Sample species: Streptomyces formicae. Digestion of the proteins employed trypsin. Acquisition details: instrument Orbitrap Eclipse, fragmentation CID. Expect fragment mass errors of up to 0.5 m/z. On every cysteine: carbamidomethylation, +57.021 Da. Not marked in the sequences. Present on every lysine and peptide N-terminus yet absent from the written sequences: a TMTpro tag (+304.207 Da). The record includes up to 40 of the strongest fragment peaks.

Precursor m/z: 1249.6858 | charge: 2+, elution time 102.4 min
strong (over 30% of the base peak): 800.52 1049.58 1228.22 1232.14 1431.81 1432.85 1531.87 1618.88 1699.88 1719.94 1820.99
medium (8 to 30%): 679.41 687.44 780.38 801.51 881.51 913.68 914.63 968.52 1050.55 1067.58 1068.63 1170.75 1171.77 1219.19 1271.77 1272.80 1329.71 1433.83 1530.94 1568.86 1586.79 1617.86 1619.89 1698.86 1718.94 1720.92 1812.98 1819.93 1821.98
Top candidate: STWTTSVCTGSLILGATGLLR (0.99)
Elemental formula: C103[13C]7H185N27[15N]2O34S
Intensity explained: 43%
Bond coverage: 10 of 20
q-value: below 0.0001
Organism: Streptomyces formicae
Precursor neutral mass: 2497.357 Da
Order not shown by the fragments: S1-W3, G10-L12, G15-R21
Peak labels: 687.44 y7, 800.52 y8, 913.68 y9, 1170.75 y12, 1271.77 y13, 1431.81 y14, 1530.94 y15, 1617.86 y16, 1718.94 y17, 1819.93 y18, 679.41 b3, 780.38 b4, 881.51 b5, 968.52 b6, 1067.58 b7, 1698.86 b13, 1049.58 b7-H2O, 801.51 y8 iso1, 914.63 y9 iso1, 1068.63 b7 iso1, 1171.77 y12 iso1